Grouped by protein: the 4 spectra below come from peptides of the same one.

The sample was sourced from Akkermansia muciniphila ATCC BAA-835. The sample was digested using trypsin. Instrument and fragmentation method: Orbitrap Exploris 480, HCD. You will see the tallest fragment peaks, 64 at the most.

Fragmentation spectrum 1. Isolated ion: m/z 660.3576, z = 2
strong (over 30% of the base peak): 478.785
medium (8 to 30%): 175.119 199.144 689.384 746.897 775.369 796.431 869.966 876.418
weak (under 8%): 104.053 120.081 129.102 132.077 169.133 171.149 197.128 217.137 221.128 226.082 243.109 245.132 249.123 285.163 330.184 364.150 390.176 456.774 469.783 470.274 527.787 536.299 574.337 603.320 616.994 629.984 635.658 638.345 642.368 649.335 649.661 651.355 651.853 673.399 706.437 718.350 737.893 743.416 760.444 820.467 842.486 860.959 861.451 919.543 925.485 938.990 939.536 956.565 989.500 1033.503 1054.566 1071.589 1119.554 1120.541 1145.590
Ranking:
* TFDPVTTNRLR, 99%
Fragment ions:
y8++: 478.785
b8: 876.418
y1: 175.119
a2: 221.128
y8-NH3++: 470.274
y8-NH3: 939.536
y6-NH3: 743.416
y9++: 536.299
y8: 956.565
precursor-H2O++ isotope: 651.853
b3: 364.150
precursor-H2O++: 651.355
y9-NH3: 1054.566
b2: 249.123
internal PV-CO: 169.133
y6: 760.444
imm F: 120.081
y5-NH3: 642.368
y8-H2O++: 469.783
y9-NH3++: 527.787
y9: 1071.589
internal PV: 197.128
b10: 1145.590
y7-NH3: 842.486

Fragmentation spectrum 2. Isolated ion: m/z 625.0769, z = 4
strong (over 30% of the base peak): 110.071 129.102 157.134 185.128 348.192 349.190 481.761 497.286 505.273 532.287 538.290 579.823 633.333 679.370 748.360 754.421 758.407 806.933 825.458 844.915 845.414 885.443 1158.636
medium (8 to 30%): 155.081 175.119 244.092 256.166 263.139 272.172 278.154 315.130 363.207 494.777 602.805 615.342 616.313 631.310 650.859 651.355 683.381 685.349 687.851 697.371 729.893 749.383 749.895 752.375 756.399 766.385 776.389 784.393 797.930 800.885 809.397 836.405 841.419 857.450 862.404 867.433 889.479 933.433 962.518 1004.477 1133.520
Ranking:
* SDQRPLSTPGTGAAPVHAGSLPQPR, 99%
Fragment ions:
b8: 885.443
y14++: 679.370
y8: 825.458
y7: 754.421
y16++: 758.407
y17++: 806.933
y11++: 579.823
y17+++: 538.290
y9++: 481.761
imm H: 110.071
y11: 1158.636
y4: 497.286
y18++: 857.450
y12++: 615.342
y9: 962.518
y15++: 729.893
b7: 784.393
y17-H2O++: 797.930
b8-H2O: 867.433
b7-H2O: 766.385
y2: 272.172
internal PG: 155.081
y1: 175.119
y13++ isotope: 651.355
internal DQ: 244.092
y13++: 650.859
a7: 756.399
y16-NH3++: 749.895

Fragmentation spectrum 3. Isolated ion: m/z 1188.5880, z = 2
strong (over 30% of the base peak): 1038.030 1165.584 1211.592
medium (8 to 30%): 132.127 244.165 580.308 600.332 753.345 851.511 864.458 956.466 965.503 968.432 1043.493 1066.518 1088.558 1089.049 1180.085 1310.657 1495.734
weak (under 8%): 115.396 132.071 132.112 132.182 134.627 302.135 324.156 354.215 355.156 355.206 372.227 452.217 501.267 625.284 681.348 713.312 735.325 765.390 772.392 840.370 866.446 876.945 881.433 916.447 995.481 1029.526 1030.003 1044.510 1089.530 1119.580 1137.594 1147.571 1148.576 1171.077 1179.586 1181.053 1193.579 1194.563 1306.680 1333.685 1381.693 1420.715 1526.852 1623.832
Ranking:
* AETPPEQKNAVPASPSGDVEQPK, 99%
Fragment ions:
y12: 1211.592
y20++: 1038.030
b11: 1165.584
y9: 956.466
precursor-NH3++: 1180.085
y2: 244.165
y21++: 1088.558
b10: 1066.518
internal PPEQK: 580.308
y5: 600.332
y13: 1310.657
b7: 753.345
y10: 1043.493
y15: 1495.734
precursor-H2O++: 1179.586
b11-NH3: 1148.576
b14: 1420.715
y20-NH3++: 1029.526
y3: 372.227
y4: 501.267
internal PPEQ: 452.217
y14: 1381.693
b9: 995.481
y12-NH3: 1194.563
y3-H2O: 354.215
a11: 1137.594
b11-H2O: 1147.571
y16: 1623.832
internal PPE: 324.156
b6: 625.284
y7: 772.392
b13: 1333.685
b3: 302.135
y12-H2O: 1193.579
b8: 881.433
b7-H2O: 735.325

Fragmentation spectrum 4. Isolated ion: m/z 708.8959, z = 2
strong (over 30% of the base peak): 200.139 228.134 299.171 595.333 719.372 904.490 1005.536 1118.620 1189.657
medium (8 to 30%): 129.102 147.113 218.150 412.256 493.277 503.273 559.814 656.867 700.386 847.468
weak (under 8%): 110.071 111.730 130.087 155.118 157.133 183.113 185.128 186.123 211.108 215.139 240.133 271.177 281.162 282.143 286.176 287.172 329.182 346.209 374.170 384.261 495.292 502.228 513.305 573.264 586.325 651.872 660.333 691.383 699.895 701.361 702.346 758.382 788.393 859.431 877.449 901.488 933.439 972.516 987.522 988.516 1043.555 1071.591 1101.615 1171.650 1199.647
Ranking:
* NLAITGKPEFQAK, 99%
Fragment ions:
y9: 1005.536
b2: 228.134
y6: 719.372
b3: 299.171
a2: 200.139
y10: 1118.620
y11: 1189.657
y8: 904.490
y11++: 595.333
y1-H2O: 129.102
y10++: 559.814
y2: 218.150
y9++: 503.273
b4: 412.256
y4: 493.277
precursor-NH3++: 700.386
y1: 147.113
y7: 847.468
b5: 513.305
y12++: 651.872
a3: 271.177
internal TGK: 287.172
internal PEFQ: 502.228
internal PEFQA: 573.264
b3-NH3: 282.143
internal LA-CO: 157.133
internal LA: 185.128
internal GK: 186.123
y6-H2O: 701.361
y9-NH3: 988.516
internal AIT: 286.176
y9-H2O: 987.522
precursor-H2O++: 699.895
y3: 346.209
b11: 1199.647
y1-NH3: 130.087
b2-NH3: 211.108
y3-NH3: 329.182
b3-H2O: 281.162
internal PEF: 374.170
y6-NH3: 702.346
internal IT: 215.139
y11-H2O: 1171.650
b5-H2O: 495.292
b10: 1071.591
a4: 384.261
y11-H2O++: 586.325

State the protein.
PDZ domain-containing protein (Amuc_2107, B2UPN8).

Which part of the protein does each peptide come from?
SDQRPLSTPGTGAAPVHAGSLPQPR (127-151), AETPPEQKNAVPASPSGDVEQPK (216-238), NLAITGKPEFQAK (955-967), TFDPVTTNRLR (1418-1428).

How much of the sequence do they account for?
The sequence coverage is 72 of 1458 residues, equal to 5%.